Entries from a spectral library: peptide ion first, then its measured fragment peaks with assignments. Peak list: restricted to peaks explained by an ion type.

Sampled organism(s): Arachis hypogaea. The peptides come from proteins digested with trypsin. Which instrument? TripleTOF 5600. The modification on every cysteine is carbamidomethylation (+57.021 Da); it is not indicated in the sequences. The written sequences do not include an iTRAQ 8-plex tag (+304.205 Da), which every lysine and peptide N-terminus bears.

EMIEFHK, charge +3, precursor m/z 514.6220
* [110.07,63] = imm H
* [285.13,9] = internal-FH
* [305.21,20] = whole tag
* [368.22,10] = y3^2
* [434.25,88] = b1
* [451.32,100] = y1
* [537.31,11] = a2
* [565.30,42] = b2
* [588.37,51] = y2
* [650.37,13] = a3
* [678.38,28] = b3
* [807.42,58] = b4
* [954.49,13] = b5
P(correct): 99%

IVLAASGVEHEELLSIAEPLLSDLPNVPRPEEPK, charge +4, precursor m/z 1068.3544
* [110.07,45] = imm H
* [211.14,21] = internal-PL
* [259.09,43] = internal-EE
* [267.11,23] = internal-EH
* [418.29,100] = b1
* [451.31,53] = y1
* [517.37,36] = b2
* [548.37,51] = y2
* [630.45,35] = b3
* [701.48,18] = b4
* [772.53,27] = b5
* [790.45,41] = y11^2
* [826.96,58] = b13^2
* [859.55,29] = b6
* [903.51,32] = y5
* [1015.65,44] = b8
* [1053.11,48] = y16^2
* [1144.70,50] = b9
* [1281.74,33] = b10
* [1410.80,46] = b11
* [1466.81,18] = y10
* [1539.86,61] = b12
* [1765.97,31] = b14
* [1835.01,67] = b15-H2O
* [2234.22,25] = y17
P(correct): 99%

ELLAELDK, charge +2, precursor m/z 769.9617
* [305.21,7] = whole tag
* [434.25,19] = b1
* [451.32,18] = y1
* [519.34,3] = a2
* [547.34,15] = b2
* [566.35,2] = y2
* [660.41,8] = b3
* [679.43,4] = y3
* [731.47,3] = b4
* [808.48,2] = y4
* [879.51,3] = y5
* [973.59,2] = b6
* [992.60,3] = y6
* [1088.65,4] = y7-NH3
* [1538.92,100] = p
P(correct): 99%

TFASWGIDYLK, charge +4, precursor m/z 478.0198
* [136.07,100] = imm Y
* [159.09,66] = imm W
* [286.14,8] = internal-GID
* [406.26,27] = b1
* [451.31,84] = y1
* [525.33,7] = a2
* [535.33,9] = b2-H2O
* [553.33,30] = b2
* [564.40,22] = y2
* [624.36,18] = b3
* [693.39,16] = b4-H2O
* [711.40,20] = b4
* [842.48,6] = y4
* [936.48,5] = b6-H2O
* [1182.62,7] = b8
P(correct): 99%

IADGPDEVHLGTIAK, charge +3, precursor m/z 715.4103
* [110.07,67] = imm H
* [305.21,60] = whole tag
* [418.29,39] = b1
* [451.32,100] = y1
* [489.33,34] = b2
* [522.35,58] = y2
* [604.37,34] = b3
* [793.50,74] = y5
* [855.46,30] = b6-H2O
* [906.59,33] = y6
* [1002.50,37] = b7
* [1043.64,24] = y7
* [1142.71,23] = y8
P(correct): 99%